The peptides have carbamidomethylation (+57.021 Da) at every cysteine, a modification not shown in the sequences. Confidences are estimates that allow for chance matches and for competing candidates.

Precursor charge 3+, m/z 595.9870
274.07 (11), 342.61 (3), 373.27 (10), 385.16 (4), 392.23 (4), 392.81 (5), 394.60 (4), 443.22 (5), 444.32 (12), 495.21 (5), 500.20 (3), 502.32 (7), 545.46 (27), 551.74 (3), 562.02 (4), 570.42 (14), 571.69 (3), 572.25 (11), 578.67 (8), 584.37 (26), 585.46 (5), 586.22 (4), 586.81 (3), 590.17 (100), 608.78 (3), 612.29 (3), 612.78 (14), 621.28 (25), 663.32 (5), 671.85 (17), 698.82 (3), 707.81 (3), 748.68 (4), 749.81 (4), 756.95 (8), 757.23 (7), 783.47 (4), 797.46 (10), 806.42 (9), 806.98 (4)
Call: GKVDAVNVTDNQTAVVR
P(correct): 99%
Cleavages seen: 7 of 16
Source protein: Methylenetetrahydrofolate reductase (DSCW_42070, A0A5K7Z7R8)
Location: 47-63
Residues the ladder does not order: G1-V6, N7-V8, T9-Q12
Annotated peaks:
590.17,p-H2O^3
545.46,y5
621.28,b12^2
671.85,b13^2
612.78,b12-NH3^2 or b12-H2O^2
570.42,b6
444.32,y4
274.07,y2
797.46,b16-H2O^2
373.27,y3
806.42,b16^2
756.95,b15^2
502.32,y9^2
783.47,b8
392.23,b8^2

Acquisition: The sample originates from Desulfosarcina variabilis str. Montpellier. Enzyme: trypsin. The instrument in this experiment was Bruker Daltonics amaZon series. MS2 resolution: low (0.5 m/z tolerance).